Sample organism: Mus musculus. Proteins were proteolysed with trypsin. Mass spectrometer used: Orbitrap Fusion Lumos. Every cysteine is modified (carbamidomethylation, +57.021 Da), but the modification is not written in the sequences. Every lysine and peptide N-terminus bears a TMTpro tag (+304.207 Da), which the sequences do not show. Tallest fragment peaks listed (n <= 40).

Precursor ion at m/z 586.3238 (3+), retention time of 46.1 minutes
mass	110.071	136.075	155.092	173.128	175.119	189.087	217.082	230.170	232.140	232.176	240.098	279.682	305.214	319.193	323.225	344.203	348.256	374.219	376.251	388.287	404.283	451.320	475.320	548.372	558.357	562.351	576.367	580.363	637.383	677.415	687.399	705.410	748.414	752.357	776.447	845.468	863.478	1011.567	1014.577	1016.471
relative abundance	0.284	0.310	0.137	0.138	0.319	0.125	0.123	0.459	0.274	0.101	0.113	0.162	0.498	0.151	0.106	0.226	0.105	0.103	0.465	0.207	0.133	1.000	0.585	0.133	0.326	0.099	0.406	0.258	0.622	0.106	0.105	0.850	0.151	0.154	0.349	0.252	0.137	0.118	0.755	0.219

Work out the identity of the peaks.
| m/z | ion |
|---|---|
| 189.087 | int SE-CO |
| 217.082 | int SE |
| 305.214 | whole tag |
| 319.193 | y3^2+ |
| 348.256 | a1 |
| 374.219 | y4-H2O^2+ |
| 376.251 | b1 |
| 451.320 | y1 |
| 475.320 | b2 |
| 548.372 | a3 |
| 558.357 | b3-H2O |
| 562.351 | y2-H2O |
| 576.367 | b3 |
| 580.363 | y2 |
| 637.383 | y3 |
| 677.415 | a4 |
| 687.399 | b4-H2O |
| 705.410 | b4 |
| 748.414 | y4-NH3 |
| 776.447 | b5 |
| 845.468 | b6-H2O |
| 863.478 | b6 |

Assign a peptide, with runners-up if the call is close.
AVTEASEQGEK
Confidence: 99%
Close rivals: nothing close

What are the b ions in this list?
b1, b2, b3, b4, b5 and b6.

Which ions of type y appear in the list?
y1, y2 and y3.

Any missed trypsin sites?
Count: 0.

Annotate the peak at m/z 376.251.
For m/z 376.251, the assignment is b1: the first residue (A), charge 1+.